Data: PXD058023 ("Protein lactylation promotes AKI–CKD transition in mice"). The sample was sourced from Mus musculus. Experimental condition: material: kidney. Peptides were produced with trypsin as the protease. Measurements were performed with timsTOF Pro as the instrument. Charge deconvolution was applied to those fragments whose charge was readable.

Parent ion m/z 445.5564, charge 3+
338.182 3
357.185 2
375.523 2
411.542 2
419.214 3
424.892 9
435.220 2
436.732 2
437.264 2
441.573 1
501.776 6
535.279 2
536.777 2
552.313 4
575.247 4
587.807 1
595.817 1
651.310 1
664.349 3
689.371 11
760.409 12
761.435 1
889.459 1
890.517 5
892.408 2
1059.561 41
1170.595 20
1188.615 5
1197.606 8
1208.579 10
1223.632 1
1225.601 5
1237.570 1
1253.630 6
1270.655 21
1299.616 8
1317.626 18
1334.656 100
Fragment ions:
338.18  y(2) +YR
552.31  y(3) +K[hydroxyisobutyryl]
689.37  y(4) +H
760.41  y(5) +A
889.46  y(6) +E
501.78  y(7)++ +L
1059.56  y(8) +G
575.25  b(5)
535.28  y(3)-NH3
1170.60  y(9)-NH3
1334.66  prec
Interpretation: M[Oxidation]QGLEAHK[hydroxyisobutyryl]YR
Confidence: fairly confident, 90%
Alternative assignments: none close
Molecular formula: C57H91N17O18S
Error: +1.9 ppm
Matched intensity: 62%
Cleavages seen: 7 of 9
Protein match: Tricarboxylate transport protein, mitochondrial (Slc25a1, Q8JZU2)
Protein's organism: Mus musculus
Measured neutral mass: 1333.647 Da
Stretches of unproven order: M1-Q2, Y9-R10